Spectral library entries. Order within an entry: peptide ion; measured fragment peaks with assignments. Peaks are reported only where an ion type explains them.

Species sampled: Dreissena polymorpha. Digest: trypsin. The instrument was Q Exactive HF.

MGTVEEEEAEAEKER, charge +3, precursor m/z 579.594
[
161.074,13 "a2+"
173.091,10 "internal EA-CO"
173.129,53 "internal TV-CO"
175.119,53 "y1+"
189.069,42 "b2+"
201.087,22 "internal EA"
201.123,30 "internal TV"
229.119,25 "internal VE"
231.097,27 "internal EE-CO"
240.134,49 "internal EK-H2O"
241.081,43 "internal EE-H2O"
258.145,10 "internal EK"
259.092,41 "internal EE"
272.105,26 "b3-H2O+"
290.118,28 "b3+"
304.161,23 "y2+"
316.672,9 "y5++"
358.161,10 "internal VEE"
370.125,18 "internal EEE-H2O"
388.135,14 "internal EEE"
416.711,15 "y7++"
432.258,46 "y3+"
472.226,11 "y8-H2O++"
481.234,13 "y8++"
536.753,19 "y9-H2O++"
545.756,10 "y9++"
561.299,42 "y4+"
601.270,16 "y10-H2O++"
610.279,18 "y10++"
632.337,92 "y5+"
665.793,31 "y11-H2O++"
674.795,36 "y11++"
724.330,16 "y12++"
743.365,13 "y6-H2O+"
761.379,76 "y6+"
794.357,11 "y14-H2O++"
803.363,13 "y14++"
832.416,100 "y7+"
943.455,14 "y8-H2O+"
961.462,64 "y8+"
1072.496,10 "y9-H2O+"
1090.501,56 "y9+"
1219.546,40 "y10+"
1348.587,37 "y11+"
]
Confidence: 99%

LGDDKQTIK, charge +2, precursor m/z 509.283
[
84.081,29 "imm. K-NH3"
86.097,100 "imm. L/I"
129.102,37 "y1-H2O+"
130.086,23 "y1-NH3+"
143.118,6 "a2+"
147.113,30 "y1+"
171.113,11 "b2+"
244.130,3 "internal DK"
260.196,3 "y2+"
366.717,14 "y6++"
401.172,4 "b4+"
424.230,5 "y7++"
452.740,26 "y8++"
489.303,5 "y4+"
617.397,6 "y5+"
732.428,6 "y6+"
758.366,13 "b7+"
847.453,6 "y7+"
904.468,19 "y8+"
]
Confidence: 99%

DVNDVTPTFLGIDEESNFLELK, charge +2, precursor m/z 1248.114
[
187.108,40 "a2+"
201.123,17 "internal VT"
215.103,32 "b2+"
230.077,32 "internal ND"
243.134,9 "internal LE"
316.150,13 "internal DVT"
329.144,44 "b3+"
346.174,10 "internal PTF"
371.227,14 "y3-H2O+"
430.194,12 "internal NDVT"
444.174,100 "b4+"
543.243,15 "b5+"
644.285,16 "b6+"
763.424,11 "y6+"
850.468,13 "y7+"
979.512,12 "y8+"
1108.533,11 "y9+"
1223.564,17 "y10+"
1336.670,13 "y11+"
1393.697,71 "y12+"
1506.763,35 "y13+"
1851.966,97 "y16+"
1952.972,37 "y17+"
]
Confidence: 99%

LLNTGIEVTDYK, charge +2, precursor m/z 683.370
[
102.055,8 "imm. E"
129.102,60 "y1-H2O+"
130.086,12 "y1-NH3+"
136.076,40 "imm. Y"
147.113,25 "y1+"
173.129,16 "internal VT-CO"
188.103,10 "internal NT-CO"
198.088,8 "internal NT-H2O"
199.180,100 "a2+"
201.124,14 "internal VT"
216.098,26 "internal NT"
227.175,34 "b2+"
228.135,7 "internal LN"
255.109,8 "internal NTG-H2O"
273.120,12 "internal NTG"
310.176,48 "y2+"
329.184,7 "internal LNT"
425.204,10 "y3+"
526.252,29 "y4+"
625.320,22 "y5+"
754.361,31 "y6+"
867.450,15 "y7+"
924.463,42 "y8+"
1025.510,21 "y9+"
1122.531,12 "y10-NH3+"
1139.557,32 "y10+"
]
Confidence: 99%